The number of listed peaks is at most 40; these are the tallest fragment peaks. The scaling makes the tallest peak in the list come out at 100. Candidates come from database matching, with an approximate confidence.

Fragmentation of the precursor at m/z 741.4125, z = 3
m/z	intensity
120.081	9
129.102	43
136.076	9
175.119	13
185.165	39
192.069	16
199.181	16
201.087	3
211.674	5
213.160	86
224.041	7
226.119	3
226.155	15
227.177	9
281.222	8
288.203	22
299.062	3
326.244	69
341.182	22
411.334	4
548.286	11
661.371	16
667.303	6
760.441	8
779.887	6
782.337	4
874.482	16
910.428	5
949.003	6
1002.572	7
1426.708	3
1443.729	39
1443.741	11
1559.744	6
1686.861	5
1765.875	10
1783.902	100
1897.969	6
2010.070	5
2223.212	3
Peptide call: VLLIPKDPNDDKNVIMEIR - 99%
Modified residues: none | Formula: C98H168N26O30S | Calculated monoisotopic mass: 2221.2140 Da | Error: +0.7 ppm | Intensity explained: 77% | Backbone bonds with an ion: 13 of 18 | Species: Bacillus subtilis | Precursor neutral mass: 2221.216 Da
Peak identities:
m/z 175.12: y1
m/z 185.17: a2
m/z 199.18: int(LL-CO)
m/z 213.16: b2
m/z 226.16: int(PK)
m/z 227.18: int(LL)
m/z 288.20: y2
m/z 326.24: b3
m/z 341.18: int(PKD)
m/z 548.29: y4
m/z 661.37: y5
m/z 667.30: int(PKDPND)
m/z 760.44: y6
m/z 779.89: y13(2+)
m/z 874.48: y7
m/z 949.00: y16(2+)
m/z 1002.57: y8
m/z 1426.71: y12-NH3
m/z 1443.73: y12
m/z 1686.86: y14
m/z 1783.90: y15
m/z 2010.07: y17

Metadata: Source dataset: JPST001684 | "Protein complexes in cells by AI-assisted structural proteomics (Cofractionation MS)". Sampled organism(s): Bacillus subtilis subsp. subtilis str. 168. Conditions of this sample: strain: 168. Enzymatic digestion was performed using trypsin. Acquisition was done on Q Exactive.